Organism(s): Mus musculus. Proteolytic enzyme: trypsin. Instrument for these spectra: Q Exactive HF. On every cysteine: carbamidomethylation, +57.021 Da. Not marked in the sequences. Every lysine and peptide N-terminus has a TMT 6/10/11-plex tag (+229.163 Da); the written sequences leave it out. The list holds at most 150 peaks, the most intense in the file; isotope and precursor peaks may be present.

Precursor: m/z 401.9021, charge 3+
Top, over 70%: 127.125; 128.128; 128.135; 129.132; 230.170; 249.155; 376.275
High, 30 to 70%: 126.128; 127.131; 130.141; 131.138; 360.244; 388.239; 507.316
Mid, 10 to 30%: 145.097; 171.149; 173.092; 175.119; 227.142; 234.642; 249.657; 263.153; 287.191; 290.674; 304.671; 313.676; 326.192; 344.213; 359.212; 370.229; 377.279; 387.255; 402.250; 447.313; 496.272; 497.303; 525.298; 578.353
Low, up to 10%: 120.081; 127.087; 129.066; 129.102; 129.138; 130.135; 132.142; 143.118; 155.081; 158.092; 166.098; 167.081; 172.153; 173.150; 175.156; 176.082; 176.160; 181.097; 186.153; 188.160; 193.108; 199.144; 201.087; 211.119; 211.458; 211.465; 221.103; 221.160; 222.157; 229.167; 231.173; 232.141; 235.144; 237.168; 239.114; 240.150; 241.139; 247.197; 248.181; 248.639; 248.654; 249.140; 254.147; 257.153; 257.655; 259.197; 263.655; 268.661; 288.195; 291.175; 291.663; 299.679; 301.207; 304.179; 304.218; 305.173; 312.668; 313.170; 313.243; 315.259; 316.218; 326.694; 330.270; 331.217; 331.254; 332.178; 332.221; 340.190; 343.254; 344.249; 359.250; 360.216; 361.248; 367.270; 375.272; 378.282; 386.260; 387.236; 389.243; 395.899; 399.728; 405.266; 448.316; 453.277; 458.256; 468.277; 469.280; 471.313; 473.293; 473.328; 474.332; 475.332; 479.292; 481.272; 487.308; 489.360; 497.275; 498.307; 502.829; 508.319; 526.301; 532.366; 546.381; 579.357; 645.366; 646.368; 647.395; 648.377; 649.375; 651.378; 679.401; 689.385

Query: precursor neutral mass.
1202.684 Da, calculated as (m/z − 1.00728) × 3.

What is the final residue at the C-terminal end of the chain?
Lysine (K).

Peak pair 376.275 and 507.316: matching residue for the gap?
With a residue mass of 131.040, methionine (M) matches the gap of 131.041.

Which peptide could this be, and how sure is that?
GTHTAMK (0.99)

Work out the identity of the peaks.
tag reporter = 126.128, tag reporter = 127.125, tag reporter = 127.131, tag reporter = 128.128, tag reporter = 128.135, tag reporter = 129.132, tag reporter = 129.138, tag reporter = 130.135, tag reporter = 130.141, tag reporter = 131.138, tag reporter iso1 = 132.142, whole tag = 230.170, whole tag iso1 = 231.173, b3-H2O(2+) = 254.147, a1 = 259.197, b3(2+) = 263.153, b3(2+) iso1 = 263.655, b1 = 287.191, b1 iso1 = 288.195, b4-H2O(2+) = 304.671, b4-H2O(2+) iso1 = 305.173, b4(2+) = 313.676, b5-H2O(2+) = 340.190, y1-NH3 = 359.250, a2 = 360.244, a2 iso1 = 361.248, b2-H2O = 370.229, y1 = 376.275, y1 iso1 = 377.279, y1 iso2 = 378.282, b2 = 388.239, b2 iso1 = 389.243, precursor-H2O(3+) = 395.899, y5-H2O(2+) = 399.728, a3 = 497.303, a3 iso1 = 498.307, y2 = 507.316, y2 iso1 = 508.319, b3 = 525.298, b3 iso1 = 526.301, y3 = 578.353, y3 iso1 = 579.357, y4 = 679.401

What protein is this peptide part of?
Electron transfer flavoprotein-ubiquinone oxidoreductase, mitochondrial (Etfdh, Q921G7), residues 398 to 404.

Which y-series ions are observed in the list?
y1, y2, y3 and y4.